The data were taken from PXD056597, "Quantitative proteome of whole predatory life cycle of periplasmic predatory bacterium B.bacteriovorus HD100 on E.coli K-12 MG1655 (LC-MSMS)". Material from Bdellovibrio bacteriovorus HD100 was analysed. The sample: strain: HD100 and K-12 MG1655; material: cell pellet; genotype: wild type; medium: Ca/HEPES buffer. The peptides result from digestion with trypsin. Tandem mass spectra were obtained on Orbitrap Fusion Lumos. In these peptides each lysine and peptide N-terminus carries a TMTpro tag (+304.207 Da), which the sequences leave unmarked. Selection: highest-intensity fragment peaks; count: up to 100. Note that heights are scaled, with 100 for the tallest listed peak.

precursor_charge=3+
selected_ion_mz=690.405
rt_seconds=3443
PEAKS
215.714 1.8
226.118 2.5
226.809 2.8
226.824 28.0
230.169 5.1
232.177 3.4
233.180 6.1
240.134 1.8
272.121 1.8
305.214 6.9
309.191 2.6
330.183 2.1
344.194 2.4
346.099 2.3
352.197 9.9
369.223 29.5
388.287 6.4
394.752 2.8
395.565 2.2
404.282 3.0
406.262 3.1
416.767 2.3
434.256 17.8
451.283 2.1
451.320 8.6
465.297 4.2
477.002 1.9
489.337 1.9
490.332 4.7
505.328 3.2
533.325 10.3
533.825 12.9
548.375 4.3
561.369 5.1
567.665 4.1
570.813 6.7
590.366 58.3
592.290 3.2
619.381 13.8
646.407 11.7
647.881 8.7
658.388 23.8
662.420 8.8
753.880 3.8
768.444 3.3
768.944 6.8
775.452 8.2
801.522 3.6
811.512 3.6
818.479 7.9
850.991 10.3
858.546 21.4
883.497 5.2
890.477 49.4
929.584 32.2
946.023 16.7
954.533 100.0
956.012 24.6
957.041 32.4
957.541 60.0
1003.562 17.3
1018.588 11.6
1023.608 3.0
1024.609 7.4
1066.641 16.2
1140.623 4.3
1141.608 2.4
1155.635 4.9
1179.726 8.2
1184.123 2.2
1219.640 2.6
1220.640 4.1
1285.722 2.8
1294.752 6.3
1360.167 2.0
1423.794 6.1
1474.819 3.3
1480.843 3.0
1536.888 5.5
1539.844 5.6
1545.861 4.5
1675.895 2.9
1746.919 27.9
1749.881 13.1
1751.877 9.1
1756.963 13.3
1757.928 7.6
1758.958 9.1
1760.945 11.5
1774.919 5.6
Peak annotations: 369.223 = y(3) | 801.522 = y(4) | 858.546 = y(5) | 929.584 = y(6) | 465.297 = y(6) 2+ | 1066.641 = y(7) | 533.825 = y(7) 2+ | 1179.726 = y(8) | 590.366 = y(8) 2+ | 1294.752 = y(9) | 647.881 = y(9) 2+ | 1423.794 = y(10) | 1536.888 = y(11) | 768.944 = y(11) 2+ | 818.479 = y(12) 2+ | 434.256 = b(1) | 533.325 = b(2) | 646.407 = b(3) | 775.452 = b(4) | 890.477 = b(5) | 1003.562 = b(6) | 1140.623 = b(7) | 570.813 = b(7) 2+ | 850.991 = b(10) 2+ | 352.197 = y(3)-NH3 | 406.262 = a(1) | 505.328 = a(2) | 561.369 = AGK internal | 305.214 = cleaved tag
Matches: {"EVLEDLHAGKPPR": 0.99}
Mods: only the fixed ones
Theoretical neutral mass: 2068.1926 Da
Intensity explained: 41%
Backbone bonds with an ion: 10 of 12
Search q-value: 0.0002
Organism: Bdellovibrio bacteriovorus
Measured neutral mass: 2068.193 Da